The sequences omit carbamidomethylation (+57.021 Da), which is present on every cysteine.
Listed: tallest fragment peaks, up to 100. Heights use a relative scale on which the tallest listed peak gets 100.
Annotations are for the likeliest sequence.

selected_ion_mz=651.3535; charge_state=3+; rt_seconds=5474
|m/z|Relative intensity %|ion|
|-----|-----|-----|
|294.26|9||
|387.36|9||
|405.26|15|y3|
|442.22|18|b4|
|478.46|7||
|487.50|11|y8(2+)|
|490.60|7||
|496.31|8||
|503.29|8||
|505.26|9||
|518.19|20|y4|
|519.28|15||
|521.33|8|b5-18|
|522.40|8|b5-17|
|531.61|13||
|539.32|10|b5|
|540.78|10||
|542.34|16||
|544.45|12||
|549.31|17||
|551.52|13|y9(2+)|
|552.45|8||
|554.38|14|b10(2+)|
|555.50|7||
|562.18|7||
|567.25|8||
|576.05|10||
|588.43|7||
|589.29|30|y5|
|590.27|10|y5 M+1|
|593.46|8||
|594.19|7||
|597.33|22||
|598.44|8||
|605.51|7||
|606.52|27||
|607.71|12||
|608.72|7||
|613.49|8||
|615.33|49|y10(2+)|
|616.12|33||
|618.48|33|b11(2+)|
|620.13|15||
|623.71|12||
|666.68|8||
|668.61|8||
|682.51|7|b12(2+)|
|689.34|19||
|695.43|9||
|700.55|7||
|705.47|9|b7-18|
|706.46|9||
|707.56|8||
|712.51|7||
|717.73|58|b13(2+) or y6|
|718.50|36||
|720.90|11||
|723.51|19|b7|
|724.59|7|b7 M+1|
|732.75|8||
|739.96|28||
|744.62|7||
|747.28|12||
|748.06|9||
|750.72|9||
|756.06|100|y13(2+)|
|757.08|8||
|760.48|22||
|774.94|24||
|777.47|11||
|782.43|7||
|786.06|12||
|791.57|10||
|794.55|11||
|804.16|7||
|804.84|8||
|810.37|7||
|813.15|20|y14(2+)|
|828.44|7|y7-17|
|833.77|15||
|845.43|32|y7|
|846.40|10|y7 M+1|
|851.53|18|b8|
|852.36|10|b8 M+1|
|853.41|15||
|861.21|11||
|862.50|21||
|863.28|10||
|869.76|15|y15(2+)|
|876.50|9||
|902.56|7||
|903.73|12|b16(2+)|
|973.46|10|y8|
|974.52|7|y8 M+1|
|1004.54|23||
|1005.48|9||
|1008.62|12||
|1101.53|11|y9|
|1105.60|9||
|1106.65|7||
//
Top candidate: ITLNPLAQQQQQALEEK, confident, 99%
Chemical formula: C84H142N24O29; Precursor error: +0.6 ppm; Intensity explained: 42%; Bond coverage: 13 of 16; Neutral mass: 1951.039 Da; Order not fixed by the main ion series: I1-T2, L6-A7

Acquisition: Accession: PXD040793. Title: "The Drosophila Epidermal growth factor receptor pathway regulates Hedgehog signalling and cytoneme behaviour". Sample organism: Drosophila melanogaster. Sample details: material: whole larvae; genotype: act-Gal4, Gal80ts > UAS-Ihog-RFP; treatment: RFP-Trap pull-down of Ihog-RFP; time: 18 h transgene expression; extract: RFP-Trap immunoprecipitate. The proteins underwent trypsin digestion. Instrument: LTQ Orbitrap Velos; fragmentation: CID. Fragment tolerance: 0.5 m/z.